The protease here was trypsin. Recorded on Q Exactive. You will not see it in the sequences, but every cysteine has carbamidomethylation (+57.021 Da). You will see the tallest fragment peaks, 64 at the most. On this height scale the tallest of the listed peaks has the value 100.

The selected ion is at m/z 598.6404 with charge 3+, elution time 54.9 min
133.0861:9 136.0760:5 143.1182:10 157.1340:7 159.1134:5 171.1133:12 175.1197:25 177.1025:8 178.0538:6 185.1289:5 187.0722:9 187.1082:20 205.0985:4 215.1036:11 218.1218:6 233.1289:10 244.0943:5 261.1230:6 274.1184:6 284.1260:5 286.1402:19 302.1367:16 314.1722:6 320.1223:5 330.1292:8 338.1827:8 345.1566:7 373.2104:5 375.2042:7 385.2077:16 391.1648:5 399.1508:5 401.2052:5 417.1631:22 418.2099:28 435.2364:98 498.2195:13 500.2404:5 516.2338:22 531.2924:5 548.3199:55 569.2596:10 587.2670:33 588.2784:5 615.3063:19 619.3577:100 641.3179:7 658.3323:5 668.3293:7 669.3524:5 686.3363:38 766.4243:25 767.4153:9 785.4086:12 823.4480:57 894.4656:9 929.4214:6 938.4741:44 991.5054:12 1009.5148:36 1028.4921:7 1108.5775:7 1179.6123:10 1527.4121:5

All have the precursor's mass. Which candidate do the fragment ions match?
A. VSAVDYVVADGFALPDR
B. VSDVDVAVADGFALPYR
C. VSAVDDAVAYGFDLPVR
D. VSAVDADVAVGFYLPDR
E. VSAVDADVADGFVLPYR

Chosen: B (VSDVDVAVADGFALPYR). Matched b and y ions stand at 2 for A, 20 for B, 3 for C, 2 for D and 6 for E.

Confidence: 99%
Fragment assignments: 136.0760 Y immonium, 143.1182 VA-CO internal, 157.1340 AL-CO internal, 159.1134 a2+, 171.1133 VA internal, 175.1197 y1+, 177.1025 GF-CO internal, 185.1289 AL internal, 187.0722 AD internal, 187.1082 b2+, 205.0985 GF internal, 215.1036 DV internal, 218.1218 y3++, 233.1289 PY-CO internal, 244.0943 ADG internal, 261.1230 PY internal, 284.1260 b3-H2O+, 286.1402 DVA internal, 302.1367 b3+, 314.1722 VDV internal, 320.1223 DGF internal, 330.1292 DVD internal, 338.1827 y2+, 373.2104 a4+, 375.2042 y6-NH3++, 385.2077 VDVA internal, 391.1648 ADGF internal, 401.2052 b4+, 417.1631 SDVD internal, 418.2099 y3-NH3+, 435.2364 y3+, 498.2195 b5-H2O+, 516.2338 b5+, 531.2924 y4-NH3+, 548.3199 y4+, 615.3063 b6+, 619.3577 y5+, 668.3293 b7-H2O+, 686.3363 b7+, 766.4243 y6+, 785.4086 b8+, 823.4480 y7+, 938.4741 y8+, 991.5054 y9-H2O+, 1009.5148 y9+, 1028.4921 b11+, 1108.5775 y10+, 1179.6123 y11+